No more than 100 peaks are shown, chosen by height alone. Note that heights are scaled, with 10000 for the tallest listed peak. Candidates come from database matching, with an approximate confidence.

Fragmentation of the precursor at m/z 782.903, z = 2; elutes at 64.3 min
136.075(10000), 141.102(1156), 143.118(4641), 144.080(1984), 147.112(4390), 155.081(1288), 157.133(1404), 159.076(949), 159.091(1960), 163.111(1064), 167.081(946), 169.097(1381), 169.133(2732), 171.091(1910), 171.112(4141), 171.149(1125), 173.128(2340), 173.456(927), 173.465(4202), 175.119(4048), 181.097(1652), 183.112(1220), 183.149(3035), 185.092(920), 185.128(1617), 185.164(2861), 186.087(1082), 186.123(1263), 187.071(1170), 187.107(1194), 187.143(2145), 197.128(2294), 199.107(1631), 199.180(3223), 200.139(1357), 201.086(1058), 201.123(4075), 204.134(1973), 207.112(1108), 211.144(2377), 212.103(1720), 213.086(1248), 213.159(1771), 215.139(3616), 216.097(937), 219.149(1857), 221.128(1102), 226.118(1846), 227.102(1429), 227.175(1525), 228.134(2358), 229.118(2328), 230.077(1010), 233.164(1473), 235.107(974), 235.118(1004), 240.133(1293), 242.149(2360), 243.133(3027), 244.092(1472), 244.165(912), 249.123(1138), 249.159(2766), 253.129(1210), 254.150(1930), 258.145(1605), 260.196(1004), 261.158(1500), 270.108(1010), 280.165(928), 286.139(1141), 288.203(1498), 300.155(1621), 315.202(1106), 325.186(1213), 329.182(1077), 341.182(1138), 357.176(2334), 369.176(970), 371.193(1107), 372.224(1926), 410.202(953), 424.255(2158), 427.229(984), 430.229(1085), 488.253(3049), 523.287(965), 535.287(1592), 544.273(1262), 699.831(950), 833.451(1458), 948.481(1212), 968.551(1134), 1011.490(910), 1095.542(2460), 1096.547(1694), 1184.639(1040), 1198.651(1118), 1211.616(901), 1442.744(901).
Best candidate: AVADIFDGLQYGPAK
P(correct): 99%
Could also be: none in contention
Mods: none
Calculated mass: 1563.7933 Da
Intensity explained: 28%
Backbone bonds with an ion: 10 of 14
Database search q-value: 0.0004
Measured neutral mass: 1563.791 Da
Order taken from the database: A1-V2, G8-Q10, P13-A14
Peak assignments: 136.075 -> Y immonium; 143.118 -> a2; 147.112 -> y1; 171.112 -> b2; 200.139 -> y2-H2O; 201.123 -> y2-NH3; 226.118 -> internal-GPA; 242.149 -> b3; 286.139 -> internal-VAD; 300.155 -> internal-ADI; 315.202 -> y3; 329.182 -> a4; 357.176 -> b4; 372.224 -> y4; 535.287 -> y5; 833.451 -> y8; 948.481 -> y9; 1095.542 -> y10; 1096.547 -> y10 isotope

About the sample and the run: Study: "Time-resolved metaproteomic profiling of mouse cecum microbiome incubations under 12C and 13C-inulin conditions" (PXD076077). Cleavage enzyme: trypsin. Acquisition: HCD on Orbitrap Fusion.